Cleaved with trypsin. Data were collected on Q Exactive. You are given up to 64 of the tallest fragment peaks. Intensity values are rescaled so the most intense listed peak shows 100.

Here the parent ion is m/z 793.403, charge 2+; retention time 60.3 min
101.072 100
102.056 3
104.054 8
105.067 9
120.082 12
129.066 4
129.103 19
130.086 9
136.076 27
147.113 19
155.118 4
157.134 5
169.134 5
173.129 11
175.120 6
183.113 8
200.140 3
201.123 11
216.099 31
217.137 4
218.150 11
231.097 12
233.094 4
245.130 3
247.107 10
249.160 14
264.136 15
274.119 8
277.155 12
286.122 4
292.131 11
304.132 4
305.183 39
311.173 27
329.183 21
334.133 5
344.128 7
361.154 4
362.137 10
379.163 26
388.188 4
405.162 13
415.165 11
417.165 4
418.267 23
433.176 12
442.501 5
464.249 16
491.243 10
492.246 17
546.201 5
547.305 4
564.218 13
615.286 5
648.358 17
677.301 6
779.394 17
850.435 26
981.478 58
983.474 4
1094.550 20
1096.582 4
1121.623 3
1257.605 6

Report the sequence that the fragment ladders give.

Taking the precursor at m/z 793.403 with its charge of 2+, we get a neutral mass of 1584.791 Da.

Beginning at water plus a proton (19.018), read the y ions from the C-terminus:
y1 147.113: +128.095 = K
y2 218.150: +71.037 = A
y3 305.183: +87.033 = S
y4 418.267: +113.084 = L/I
y5 547.305: +129.038 = E
y6 648.358: +101.053 = T
y7 779.394: +131.036 = M
y8 850.435: +71.041 = A
y9 981.478: +131.043 = M
y10 1094.550: +113.072 = L/I
From the final y ion to the full peptide (MH+): 491.25 = a gap that this step does not resolve

From a start of one proton (1.007), the b ions read from the N-terminal end:
b2 201.123: +200.116 = maybe L/I + S, or T + V; order not shown
b3 329.183: +128.060 = Q
b4 492.246: +163.063 = Y

Combined: <200.116>QYLMAMTELSAK. These steps give only the mass of each gap. Any L could be I.

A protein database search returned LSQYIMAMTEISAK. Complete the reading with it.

- LS: calculated 200.116, observed 200.116
The peptide's calculated mass is 1584.789 Da.

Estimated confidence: almost certain
Peak assignments: {"y_1": 147.113, "y_2": 218.150, "y_3": 305.183, "y_4": 418.267, "y_5": 547.305, "y_6": 648.358, "y_7": 779.394, "y_8": 850.435, "y_9": 981.478, "y_9 2+": 491.243, "y_10": 1094.550, "b_2": 201.123, "b_3": 329.183, "b_4": 492.246, "y_1-H2O": 129.103, "y_1-NH3": 130.086, "y_2-H2O": 200.140, "b_2-H2O": 183.113, "b_3-H2O": 311.173, "a_2": 173.129, "a_4": 464.249, "SQ internal": 216.099, "TE internal": 231.097, "MT internal": 233.094, "YI-CO internal": 249.160, "QY-CO internal": 264.136, "YI internal": 277.155, "AMT-H2O internal": 286.122, "QY internal": 292.131, "AMT internal": 304.132, "MTE-H2O internal": 344.128, "SQY-H2O internal": 361.154, "MTE internal": 362.137, "SQY internal": 379.163, "AMTE internal": 433.176, "immonium Q": 101.072, "immonium E": 102.056, "immonium M": 104.054, "immonium Y": 136.076}